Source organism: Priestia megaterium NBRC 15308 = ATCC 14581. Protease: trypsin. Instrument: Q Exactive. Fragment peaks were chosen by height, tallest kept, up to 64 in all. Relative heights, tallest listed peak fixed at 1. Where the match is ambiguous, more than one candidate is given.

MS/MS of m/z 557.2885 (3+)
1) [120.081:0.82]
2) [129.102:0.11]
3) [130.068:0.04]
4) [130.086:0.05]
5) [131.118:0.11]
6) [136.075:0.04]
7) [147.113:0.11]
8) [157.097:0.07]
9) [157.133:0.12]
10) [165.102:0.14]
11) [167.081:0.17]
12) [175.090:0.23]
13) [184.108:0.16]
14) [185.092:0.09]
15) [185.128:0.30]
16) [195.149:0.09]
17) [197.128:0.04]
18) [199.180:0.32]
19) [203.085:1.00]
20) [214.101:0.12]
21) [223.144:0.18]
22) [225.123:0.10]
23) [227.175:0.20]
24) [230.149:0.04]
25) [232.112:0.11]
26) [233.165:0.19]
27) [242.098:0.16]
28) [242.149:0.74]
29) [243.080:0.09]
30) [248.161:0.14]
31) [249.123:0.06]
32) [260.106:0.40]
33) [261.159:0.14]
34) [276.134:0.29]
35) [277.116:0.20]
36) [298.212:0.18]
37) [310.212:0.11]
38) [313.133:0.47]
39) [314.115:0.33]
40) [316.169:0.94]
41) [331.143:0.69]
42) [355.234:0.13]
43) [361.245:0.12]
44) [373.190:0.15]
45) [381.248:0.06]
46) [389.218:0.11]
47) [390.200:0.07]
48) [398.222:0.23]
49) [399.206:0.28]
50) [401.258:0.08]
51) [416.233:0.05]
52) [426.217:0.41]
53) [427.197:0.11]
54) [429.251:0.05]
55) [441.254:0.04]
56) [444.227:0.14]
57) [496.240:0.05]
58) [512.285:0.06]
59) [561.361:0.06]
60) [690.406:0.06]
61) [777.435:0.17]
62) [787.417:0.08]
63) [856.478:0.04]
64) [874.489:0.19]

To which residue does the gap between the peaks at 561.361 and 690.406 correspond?
The residue mass of glutamate (E) is 129.043, which matches the gap of 129.045.

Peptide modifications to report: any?
No modification to report.

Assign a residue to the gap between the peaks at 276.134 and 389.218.
Observed 113.084, residue mass 113.084, matched to leucine or isoleucine (L/I).

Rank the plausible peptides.
FQLFEMPSETVLTK
Posterior probability: 0.99

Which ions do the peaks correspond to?
m/z 120.08: imm F
m/z 129.10: y1-H2O
m/z 130.09: y1-NH3
m/z 147.11: y1
m/z 230.15: y2-H2O
m/z 248.16: y2
m/z 276.13: b2
m/z 361.25: y3
m/z 389.22: b3
m/z 561.36: y5
m/z 690.41: y6
m/z 777.44: y7
m/z 856.48: y8-H2O
m/z 874.49: y8

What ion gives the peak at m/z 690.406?
The peak at m/z 690.406 is assigned to y6, which represents the last 6 residues (ETVLTK), charge 1+.

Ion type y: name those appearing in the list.
y1, y2, y3, y5, y6, y7 and y8.

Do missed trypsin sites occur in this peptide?
No missed cleavages.